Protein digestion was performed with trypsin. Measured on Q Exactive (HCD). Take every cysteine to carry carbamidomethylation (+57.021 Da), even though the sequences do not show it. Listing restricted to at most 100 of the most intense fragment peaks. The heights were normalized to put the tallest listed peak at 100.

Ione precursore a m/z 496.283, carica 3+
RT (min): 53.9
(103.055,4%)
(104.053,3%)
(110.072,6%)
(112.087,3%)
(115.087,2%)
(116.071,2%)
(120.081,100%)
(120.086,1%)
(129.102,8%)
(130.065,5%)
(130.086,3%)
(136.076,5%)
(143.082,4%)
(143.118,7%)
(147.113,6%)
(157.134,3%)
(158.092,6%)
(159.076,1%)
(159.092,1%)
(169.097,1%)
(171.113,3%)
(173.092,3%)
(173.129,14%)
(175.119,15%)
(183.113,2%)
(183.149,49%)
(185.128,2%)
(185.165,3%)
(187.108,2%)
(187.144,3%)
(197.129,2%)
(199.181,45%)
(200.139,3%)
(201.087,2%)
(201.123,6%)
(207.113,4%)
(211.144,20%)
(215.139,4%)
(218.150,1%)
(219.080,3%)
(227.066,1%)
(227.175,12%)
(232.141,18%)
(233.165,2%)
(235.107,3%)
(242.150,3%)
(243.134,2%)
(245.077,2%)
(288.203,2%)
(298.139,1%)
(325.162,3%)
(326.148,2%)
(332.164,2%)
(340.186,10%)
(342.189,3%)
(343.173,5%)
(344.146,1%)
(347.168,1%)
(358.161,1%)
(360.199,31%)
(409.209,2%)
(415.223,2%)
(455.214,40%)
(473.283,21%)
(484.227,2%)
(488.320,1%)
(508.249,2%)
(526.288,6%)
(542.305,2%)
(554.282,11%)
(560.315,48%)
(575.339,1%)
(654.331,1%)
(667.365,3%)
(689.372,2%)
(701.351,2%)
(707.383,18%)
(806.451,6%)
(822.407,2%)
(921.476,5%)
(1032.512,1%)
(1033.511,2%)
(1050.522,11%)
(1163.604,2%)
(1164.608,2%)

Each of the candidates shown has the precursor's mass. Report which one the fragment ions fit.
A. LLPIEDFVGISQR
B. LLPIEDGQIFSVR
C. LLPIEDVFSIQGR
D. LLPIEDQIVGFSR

Final answer: C, LLPIEDVFSIQGR.

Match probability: 0.99
Ion assignments: 112.087 [R-NH3 immonium] | 120.081 [F immonium] | 158.092 [y1-NH3] | 173.129 [SI-CO internal] | 175.119 [y1] | 183.113 [SI-H2O internal] | 183.149 [LP-CO internal] | 199.181 [a2] | 201.123 [SI internal] | 207.113 [FS-CO internal] | 211.144 [LP internal] | 215.139 [IE-CO internal] | 227.066 [ED-H2O internal] | 227.175 [b2] | 232.141 [y2] | 235.107 [FS internal] | 242.150 [IQ internal] | 243.134 [IE internal] | 245.077 [ED internal] | 340.186 [PIE internal] | 342.189 [y3-H2O] | 343.173 [y3-NH3] | 344.146 [EDV internal] | 358.161 [IED internal] | 360.199 [y3] | 455.214 [PIED internal] | 473.283 [y4] | 542.305 [y5-H2O] | 554.282 [PIEDV internal] | 560.315 [y5] | 689.372 [y6-H2O] | 701.351 [PIEDVF internal] | 707.383 [y6] | 806.451 [y7] | 921.476 [y8] | 1032.512 [y9-H2O] | 1050.522 [y9] | 1163.604 [y10] | 1164.608 [y10 M+1]